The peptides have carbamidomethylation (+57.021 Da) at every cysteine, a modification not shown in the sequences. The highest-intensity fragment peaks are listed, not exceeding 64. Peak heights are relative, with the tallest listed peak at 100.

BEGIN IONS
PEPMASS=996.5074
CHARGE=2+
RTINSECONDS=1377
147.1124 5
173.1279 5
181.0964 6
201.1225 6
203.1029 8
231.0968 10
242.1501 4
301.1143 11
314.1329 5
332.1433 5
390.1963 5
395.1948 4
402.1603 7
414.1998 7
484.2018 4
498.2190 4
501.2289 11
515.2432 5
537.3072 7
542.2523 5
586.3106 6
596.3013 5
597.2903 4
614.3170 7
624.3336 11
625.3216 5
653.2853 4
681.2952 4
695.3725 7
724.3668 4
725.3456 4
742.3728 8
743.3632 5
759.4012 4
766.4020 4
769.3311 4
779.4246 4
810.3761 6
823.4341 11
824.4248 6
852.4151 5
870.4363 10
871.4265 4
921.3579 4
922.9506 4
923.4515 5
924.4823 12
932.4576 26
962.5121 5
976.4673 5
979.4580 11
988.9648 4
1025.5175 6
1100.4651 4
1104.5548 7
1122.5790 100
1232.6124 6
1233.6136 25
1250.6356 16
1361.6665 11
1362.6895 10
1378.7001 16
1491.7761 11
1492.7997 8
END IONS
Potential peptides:
1) VTN[Deamidated]GQLQQPTTGAASGGYIK (high)
Modified residues: deamidation on N3
Calculated mass: 1990.9960 Da
Matched intensity: 67%
Backbone bonds with an ion: 13 of 19
From protein: Synaptosomal-associated protein 23 (SNAP23, O00161)
Residues: 122-141
Species: Homo sapiens
Neutral mass: 1991.000 Da
Explained peaks:
* 147.1124 = y1
* 173.1279 = a2
* 201.1225 = b2
* 203.1029 = int(TT)
* 242.1501 = int(QL)
* 301.1143 = int(N[Deamidated]GQ)
* 402.1603 = int(TN[Deamidated]GQ)
* 414.1998 = int(N[Deamidated]GQL)
* 484.2018 = b5-NH3
* 501.2289 = b5
* 537.3072 = y5
* 596.3013 = b6-H2O
* 597.2903 = b6-NH3
* 614.3170 = b6
* 624.3336 = y6
* 695.3725 = y7
* 724.3668 = b7-H2O
* 725.3456 = b7-NH3
* 742.3728 = b7
* 766.4020 = y8
* 823.4341 = y9
* 852.4151 = b8-H2O
* 870.4363 = b8
* 924.4823 = y10
* 1025.5175 = y11
* 1104.5548 = y12-H2O
* 1122.5790 = y12
* 1232.6124 = y13-H2O
* 1233.6136 = y13-NH3
* 1250.6356 = y13
* 1361.6665 = y14-NH3
* 1378.7001 = y14
* 1491.7761 = y15

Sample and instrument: Origin (species): Homo sapiens. Sample conditions: run type: fraction series; strain: Hep3B; material: cells; health: hepatocellular carcinoma; method: Q Exactive, data-dependent LC-MS/MS; fraction: fraction 1. Frag. method: HCD.